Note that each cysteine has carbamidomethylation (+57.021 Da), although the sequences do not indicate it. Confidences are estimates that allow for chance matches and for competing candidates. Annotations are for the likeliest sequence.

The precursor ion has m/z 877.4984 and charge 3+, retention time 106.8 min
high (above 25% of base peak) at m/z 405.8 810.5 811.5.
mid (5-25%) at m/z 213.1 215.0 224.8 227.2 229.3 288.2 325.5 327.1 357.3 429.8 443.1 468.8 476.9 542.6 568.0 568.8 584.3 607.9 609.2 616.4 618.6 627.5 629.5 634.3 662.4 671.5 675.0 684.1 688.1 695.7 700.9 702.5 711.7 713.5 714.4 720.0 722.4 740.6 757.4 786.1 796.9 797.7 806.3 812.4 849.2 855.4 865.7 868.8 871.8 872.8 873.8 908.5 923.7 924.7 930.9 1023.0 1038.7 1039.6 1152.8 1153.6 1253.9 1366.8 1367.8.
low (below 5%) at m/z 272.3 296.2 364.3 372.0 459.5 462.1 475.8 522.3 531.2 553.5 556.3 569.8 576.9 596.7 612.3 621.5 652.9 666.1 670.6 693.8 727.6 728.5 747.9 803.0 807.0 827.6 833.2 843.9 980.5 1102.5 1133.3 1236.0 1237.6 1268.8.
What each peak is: 616.4 y6; 713.5 y7; 357.3 y7(2+); 810.5 y8; 405.8 y8(2+); 923.7 y9; 1038.7 y10; 671.5 b6; 827.6 b7; 1152.8 b10; 1253.9 b11; 627.5 b11(2+); 1366.8 b12; 684.1 b12(2+); 675.0 b12-18(2+); 796.9 y15(2+) or b14(2+); 871.8 precursor-18(3+); 811.5 y8+i; 1367.8 b12+i
Likeliest peptide: VTLEDLRPDLTLILDLPPEAGLAR
Confidence: 98%
Also possible: -
Monoisotopic mass: 2629.4691 Da
Precursor mass error: +1.6 ppm
Share of listed intensity explained: 42%
Protein match: Thymidylate kinase (tmk, A0AAX3WMJ0)
Location: 128-151
Protein's organism: Methylorubrum extorquens
Order taken from the database: V1-L6, P8-L10, E19-R24

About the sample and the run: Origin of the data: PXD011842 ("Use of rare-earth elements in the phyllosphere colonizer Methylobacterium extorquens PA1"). The analysed material came from Methylorubrum extorquens PA1. Sample conditions: strain: PA1; material: bacterial cells. Digestion: trypsin. Instrument: Orbitrap Fusion, HCD. MS2 resolution: low (0.5 m/z tolerance).